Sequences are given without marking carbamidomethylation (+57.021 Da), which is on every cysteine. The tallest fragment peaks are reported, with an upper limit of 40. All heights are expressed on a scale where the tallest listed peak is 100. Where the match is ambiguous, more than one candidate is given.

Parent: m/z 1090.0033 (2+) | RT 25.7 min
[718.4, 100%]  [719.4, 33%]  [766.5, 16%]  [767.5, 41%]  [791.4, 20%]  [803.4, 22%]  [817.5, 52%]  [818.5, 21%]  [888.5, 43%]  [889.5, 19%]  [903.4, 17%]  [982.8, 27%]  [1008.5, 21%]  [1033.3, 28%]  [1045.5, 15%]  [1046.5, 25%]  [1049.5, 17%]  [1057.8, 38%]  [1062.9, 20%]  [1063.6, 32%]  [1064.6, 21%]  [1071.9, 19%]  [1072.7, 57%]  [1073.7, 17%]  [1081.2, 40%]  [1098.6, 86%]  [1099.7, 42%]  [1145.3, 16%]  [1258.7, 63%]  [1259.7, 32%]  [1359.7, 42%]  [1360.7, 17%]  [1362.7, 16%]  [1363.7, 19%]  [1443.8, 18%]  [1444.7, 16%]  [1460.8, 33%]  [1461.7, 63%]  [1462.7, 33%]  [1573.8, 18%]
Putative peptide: NTM(+15.99)AGDLTTCPLAVGEQQEK [99%]
Theoretical neutral mass: 2177.9933 Da
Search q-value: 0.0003
Protein match: Cystatin E/M (CST6, A0A9L0R179)
Location: 103-122
Species: Equus caballus
Residues whose order the peaks leave open: M3-D6, P11-L12, G15-K20
Peak annotations: y6 718.4 | y7 817.5 | y8 888.5 | y10 1098.6 | y11 1258.7 | y12 1359.7 | y13 1460.8 | y14 1573.8 | y18(2+) 982.8 | y19(2+) 1033.3 | b13 1362.7 | b14 1461.7 | b8-NH3 803.4 | b9-H2O 903.4 | y13-NH3 or b14-H2O 1443.8 | parent-H2O(2+) 1081.2 | y7 iso1 818.5 | y8 iso1 889.5 | y10 iso1 1099.7 | y11 iso1 1259.7 | y12 iso1 1360.7 | b14 iso1 1462.7

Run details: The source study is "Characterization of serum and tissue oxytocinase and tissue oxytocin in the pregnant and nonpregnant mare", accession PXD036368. The sample is from Equus caballus. The enzyme used for digestion was trypsin. Instrument = Orbitrap Fusion. Fragment m/z values are accurate only to about 0.5.